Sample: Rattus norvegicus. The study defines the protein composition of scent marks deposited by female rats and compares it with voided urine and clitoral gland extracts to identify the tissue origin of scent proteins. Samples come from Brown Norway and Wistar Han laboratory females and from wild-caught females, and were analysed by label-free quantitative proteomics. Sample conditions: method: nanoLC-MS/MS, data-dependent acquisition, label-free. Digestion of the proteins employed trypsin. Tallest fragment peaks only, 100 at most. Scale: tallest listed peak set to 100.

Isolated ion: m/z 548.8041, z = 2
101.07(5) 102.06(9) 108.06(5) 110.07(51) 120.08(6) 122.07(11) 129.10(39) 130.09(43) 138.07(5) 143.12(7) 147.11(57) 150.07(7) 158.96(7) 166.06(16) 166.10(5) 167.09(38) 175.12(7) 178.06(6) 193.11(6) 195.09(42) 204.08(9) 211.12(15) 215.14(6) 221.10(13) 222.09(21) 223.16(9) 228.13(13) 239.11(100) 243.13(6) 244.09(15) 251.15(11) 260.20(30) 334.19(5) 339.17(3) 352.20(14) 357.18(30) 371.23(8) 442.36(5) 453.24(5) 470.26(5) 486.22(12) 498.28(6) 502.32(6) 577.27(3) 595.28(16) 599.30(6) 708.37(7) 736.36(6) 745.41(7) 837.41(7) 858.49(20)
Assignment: THLNELQ(deam)IK, probability 0.99
PTMs: deamidation on Q7 | Formula: C48H81N13O16 | Intensity explained: 72% | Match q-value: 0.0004 | Precursor neutral mass: 1095.594 Da
Annotation: y(1) = 147.11, y(2) = 260.20, y(4) = 502.32, y(6) = 745.41, y(7) = 858.49, y(8)^2+ = 498.28, b(2) = 239.11, b(3) = 352.20, b(5) = 595.28, b(6) = 708.37, b(7) = 837.41, y(1)-H2O = 129.10, y(1)-NH3 = 130.09, y(3)-H2O = 371.23, b(2)-H2O = 221.10, b(3)-H2O = 334.19, b(5)-H2O = 577.27, a(2) = 211.12, internal-EL-CO = 215.14, internal-HL-CO = 223.16, internal-LN = 228.13, internal-EL = 243.13, internal-NE = 244.09, internal-HL = 251.15, internal-LNE-H2O = 339.17, internal-LNE = 357.18, internal-LNEL = 470.26, internal-NELQ(deam) = 486.22, Imm-E = 102.06, Imm-H = 110.07